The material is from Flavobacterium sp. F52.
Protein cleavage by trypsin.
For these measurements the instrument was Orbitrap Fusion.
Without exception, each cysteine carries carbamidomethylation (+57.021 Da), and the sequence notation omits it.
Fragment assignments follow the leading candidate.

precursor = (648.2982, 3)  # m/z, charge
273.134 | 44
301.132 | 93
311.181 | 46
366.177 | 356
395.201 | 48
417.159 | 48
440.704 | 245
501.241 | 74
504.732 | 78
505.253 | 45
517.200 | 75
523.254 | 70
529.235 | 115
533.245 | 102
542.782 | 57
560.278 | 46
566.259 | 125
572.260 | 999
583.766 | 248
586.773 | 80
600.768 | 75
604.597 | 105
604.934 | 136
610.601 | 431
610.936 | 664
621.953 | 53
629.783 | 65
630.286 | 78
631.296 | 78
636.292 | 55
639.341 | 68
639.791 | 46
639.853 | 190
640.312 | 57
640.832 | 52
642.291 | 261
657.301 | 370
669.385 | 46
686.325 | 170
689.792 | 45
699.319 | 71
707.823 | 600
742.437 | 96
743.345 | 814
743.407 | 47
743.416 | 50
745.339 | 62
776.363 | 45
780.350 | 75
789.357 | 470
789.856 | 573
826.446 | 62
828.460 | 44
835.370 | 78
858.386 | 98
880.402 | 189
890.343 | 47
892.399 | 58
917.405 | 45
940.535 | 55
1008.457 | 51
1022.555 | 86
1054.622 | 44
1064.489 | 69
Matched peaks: 366.177 b3, 395.201 y3, 440.704 y7(2+), 501.241 a4, 504.732 y9(2+), 505.253 y4-H2O, 517.200 internal DHYT, 523.254 y4, 529.235 b4, 533.245 y10(2+), 572.260 y15(3+), 583.766 y11(2+), 600.768 b11(2+), 610.601 y16(3+), 610.936 y16(3+) M+1, 630.286 b5, 642.291 precursor-H2O(3+), 657.301 y12(2+), 686.325 y5, 699.319 y13-NH3(2+), 707.823 y13(2+), 743.345 y6, 780.350 y14-H2O(2+), 789.357 y14(2+), 789.856 y14(2+) M+1, 880.402 y7, 917.405 b8-H2O, 1008.457 y9
Peptide: IDHYTFTGGAHGYQGYR (99%)
Molecular formula: C88H119N25O26
Calculated monoisotopic mass: 1941.8758 Da
Error: -1.6 ppm
Share of listed intensity explained: 75%
Bond coverage: 13 of 16
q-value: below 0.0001
Precursor neutral mass: 1941.873 Da
Residues the ladder does not order: G9-A10, G15-R17